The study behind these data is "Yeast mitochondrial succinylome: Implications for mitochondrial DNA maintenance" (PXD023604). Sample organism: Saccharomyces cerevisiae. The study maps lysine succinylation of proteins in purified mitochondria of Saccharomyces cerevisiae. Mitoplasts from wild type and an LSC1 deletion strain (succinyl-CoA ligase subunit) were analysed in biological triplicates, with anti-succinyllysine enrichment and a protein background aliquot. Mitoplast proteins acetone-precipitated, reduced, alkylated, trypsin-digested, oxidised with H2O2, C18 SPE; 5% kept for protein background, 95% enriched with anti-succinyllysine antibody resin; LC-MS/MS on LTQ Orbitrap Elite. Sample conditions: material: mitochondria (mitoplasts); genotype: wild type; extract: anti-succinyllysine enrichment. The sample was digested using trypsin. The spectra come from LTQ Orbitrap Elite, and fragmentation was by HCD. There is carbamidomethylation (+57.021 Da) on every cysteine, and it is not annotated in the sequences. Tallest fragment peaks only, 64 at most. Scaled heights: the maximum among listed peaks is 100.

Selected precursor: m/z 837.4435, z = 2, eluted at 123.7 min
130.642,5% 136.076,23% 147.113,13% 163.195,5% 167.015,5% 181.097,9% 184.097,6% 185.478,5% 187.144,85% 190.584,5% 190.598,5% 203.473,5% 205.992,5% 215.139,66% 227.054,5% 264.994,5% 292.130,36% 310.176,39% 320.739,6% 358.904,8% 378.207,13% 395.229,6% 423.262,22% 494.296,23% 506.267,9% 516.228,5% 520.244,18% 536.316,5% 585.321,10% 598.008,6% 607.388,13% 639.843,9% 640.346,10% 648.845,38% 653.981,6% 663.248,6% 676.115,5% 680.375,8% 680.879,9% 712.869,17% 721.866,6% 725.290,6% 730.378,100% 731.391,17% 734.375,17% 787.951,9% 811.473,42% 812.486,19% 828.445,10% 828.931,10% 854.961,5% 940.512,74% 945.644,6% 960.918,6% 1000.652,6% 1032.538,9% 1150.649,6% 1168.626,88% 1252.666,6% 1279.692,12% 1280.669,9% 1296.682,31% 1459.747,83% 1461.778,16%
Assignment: TIYQK(+100.02)EGFLALYK
Certainty: 99%
PTMs: succinylation on K5 | Elemental formula: C80H120N16O23 | Error: +0.7 ppm | Bond coverage: 10 of 12 | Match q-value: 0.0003 | Source protein: Succinate/fumarate mitochondrial transporter (SFC1, P33303) | Residues: 61-73 | Species: Saccharomyces cerevisiae | Residues whose order the peaks leave open: T1-I2, G7-F8
Identified fragments: 136.076 Y immonium, 147.113 y1, 187.144 a2, 215.139 b2, 292.130 int. YQ, 310.176 y2, 378.207 b3, 423.262 y3, 494.296 y4, 506.267 b4, 520.244 int. YQK(+100.02), 607.388 y5, 639.843 y10-H2O++, 640.346 y10-H2O++ 13C, 648.845 y10++, 721.866 y11-NH3++, 730.378 y11++, 734.375 b5, 811.473 y7, 828.445 precursor-H2O++, 828.931 precursor-NH3++, 940.512 y8, 1168.626 y9, 1296.682 y10, 1459.747 y11